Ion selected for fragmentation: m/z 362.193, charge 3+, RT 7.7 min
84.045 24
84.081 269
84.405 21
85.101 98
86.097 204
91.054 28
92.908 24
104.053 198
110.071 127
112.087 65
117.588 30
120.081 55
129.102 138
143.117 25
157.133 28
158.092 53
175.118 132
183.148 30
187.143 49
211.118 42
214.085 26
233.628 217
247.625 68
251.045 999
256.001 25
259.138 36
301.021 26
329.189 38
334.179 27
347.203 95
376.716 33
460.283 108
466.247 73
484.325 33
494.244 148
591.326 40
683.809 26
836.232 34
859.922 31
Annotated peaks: 175.118 y1 | 347.203 y3 | 460.283 y4 | 591.326 y5 | 494.244 b4 | 247.625 b4++ | 158.092 y1-NH3 | 259.138 y2-NH3 | 211.118 b2-NH3 | 329.189 a3 | 466.247 a4 | 84.045 Imm-E-H2O | 86.097 Imm-L/I | 104.053 Imm-M | 110.071 Imm-H | 112.087 Imm-R-NH3
Ranking:
#1 AREHMLATR (confidence 0.99)
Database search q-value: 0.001 | Observed mass: 1083.557 Da | Order not shown by the fragments: A1-H4, A7-T8

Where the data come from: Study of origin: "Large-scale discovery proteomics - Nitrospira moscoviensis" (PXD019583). Organism(s): Nitrospira moscoviensis. Sample conditions: run type: fraction series; strain: M-1; genome: NZ_CP011801.1; material: cells; medium: NOB mineral salts medium with nitrite; setting: membrane bioreactor, steady state; extract: soluble protein fraction, high pH reversed-phase fractionated; fraction: high pH fraction 3. Proteins were subjected to digestion with trypsin. Note that the instrument was Q Exactive.